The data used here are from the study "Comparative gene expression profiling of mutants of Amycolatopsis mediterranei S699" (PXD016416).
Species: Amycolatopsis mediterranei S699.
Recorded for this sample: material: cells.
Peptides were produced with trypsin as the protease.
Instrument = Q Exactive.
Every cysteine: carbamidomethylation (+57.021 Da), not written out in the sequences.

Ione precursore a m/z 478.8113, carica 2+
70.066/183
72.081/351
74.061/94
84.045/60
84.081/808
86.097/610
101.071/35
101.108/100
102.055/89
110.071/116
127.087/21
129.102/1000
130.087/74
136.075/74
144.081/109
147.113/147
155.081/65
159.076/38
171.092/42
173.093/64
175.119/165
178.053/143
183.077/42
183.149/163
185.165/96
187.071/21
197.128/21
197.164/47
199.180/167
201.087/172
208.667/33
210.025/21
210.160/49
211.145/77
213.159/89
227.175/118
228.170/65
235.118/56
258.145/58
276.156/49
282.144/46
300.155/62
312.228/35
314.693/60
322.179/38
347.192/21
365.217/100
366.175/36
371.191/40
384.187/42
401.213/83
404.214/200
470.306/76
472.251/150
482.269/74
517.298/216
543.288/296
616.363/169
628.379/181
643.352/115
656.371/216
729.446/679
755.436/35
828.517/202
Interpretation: KVLVIGAEK (99%)
Formula: C44H81N11O12; Precursor mass error: +1.5 ppm; Explained intensity: 57%; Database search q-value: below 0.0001
Peak assignments:
70.066/183 <?>
72.081/351 <Imm-V>
74.061/94 <?>
84.045/60 <Imm-E-H2O>
84.081/808 <Imm-K-NH3>
86.097/610 <Imm-L/I>
101.071/35 <?>
101.108/100 <a1>
102.055/89 <Imm-E>
110.071/116 <?>
127.087/21 <?>
129.102/1000 <y1-H2O>
130.087/74 <y1-NH3>
136.075/74 <?>
144.081/109 <?>
147.113/147 <y1>
155.081/65 <?>
159.076/38 <?>
171.092/42 <?>
173.093/64 <?>
175.119/165 <?>
178.053/143 <?>
183.077/42 <?>
183.149/163 <?>
185.165/96 <?>
187.071/21 <?>
197.128/21 <?>
197.164/47 <?>
199.180/167 <?>
201.087/172 <?>
208.667/33 <?>
210.025/21 <?>
210.160/49 <b2-H2O>
211.145/77 <b2-NH3>
213.159/89 <?>
227.175/118 <?>
228.170/65 <b2>
235.118/56 <?>
258.145/58 <y2-H2O>
276.156/49 <y2>
282.144/46 <?>
300.155/62 <?>
312.228/35 <int VLV>
314.693/60 <?>
322.179/38 <?>
347.192/21 <y3>
365.217/100 <?>
366.175/36 <?>
371.191/40 <int IGAE>
384.187/42 <?>
401.213/83 <?>
404.214/200 <y4>
470.306/76 <?>
472.251/150 <?>
482.269/74 <?>
517.298/216 <y5>
543.288/296 <?>
616.363/169 <y6>
628.379/181 <?>
643.352/115 <?>
656.371/216 <?>
729.446/679 <y7>
755.436/35 <?>
828.517/202 <y8>
Further peaks fit a co-eluting peptide: EAVLAAPER, 2+, precursor 478.26. Ions: y1 at 175.119; b2 at 201.087; b3 at 300.155; y3 at 401.213; y4 at 472.251; y5 at 543.288; y6 at 656.371; y7 at 755.436